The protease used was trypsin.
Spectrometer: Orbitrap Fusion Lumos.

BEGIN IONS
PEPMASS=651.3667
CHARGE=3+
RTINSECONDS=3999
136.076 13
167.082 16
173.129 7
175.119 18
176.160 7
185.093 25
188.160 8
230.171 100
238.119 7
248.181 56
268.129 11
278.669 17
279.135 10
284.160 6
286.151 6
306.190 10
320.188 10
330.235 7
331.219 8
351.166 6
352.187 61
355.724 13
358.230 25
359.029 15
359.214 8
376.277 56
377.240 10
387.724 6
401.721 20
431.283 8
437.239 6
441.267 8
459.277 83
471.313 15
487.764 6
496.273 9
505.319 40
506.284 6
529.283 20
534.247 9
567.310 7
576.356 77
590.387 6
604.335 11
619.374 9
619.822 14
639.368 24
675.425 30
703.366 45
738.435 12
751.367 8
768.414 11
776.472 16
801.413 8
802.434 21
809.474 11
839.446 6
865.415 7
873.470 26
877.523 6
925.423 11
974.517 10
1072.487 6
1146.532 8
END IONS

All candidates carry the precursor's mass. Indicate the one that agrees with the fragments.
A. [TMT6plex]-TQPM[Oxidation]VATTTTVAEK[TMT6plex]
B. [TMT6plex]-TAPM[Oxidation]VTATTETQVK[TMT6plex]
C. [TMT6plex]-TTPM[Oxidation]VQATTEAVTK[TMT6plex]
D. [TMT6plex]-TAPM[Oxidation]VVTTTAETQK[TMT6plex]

A ([TMT6plex]-TQPM[Oxidation]VATTTTVAEK[TMT6plex]). The counts of b and y ions that match are 12 for A, 3 for B, 5 for C and 3 for D.

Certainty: almost certain
Annotation: 230.171: intact tag, 459.277: b2, 576.356: y3, 376.277: y1, 703.366: b4, 505.319: y2, 675.425: y4, 873.470: b6, 639.368: b4-CH4SO, 802.434: b5, 776.472: y5, 738.435: b5-CH4SO, 809.474: b6-CH4SO, 974.517: b7, 331.219: b1, 431.283: a2, 441.267: b2-H2O, 877.523: y6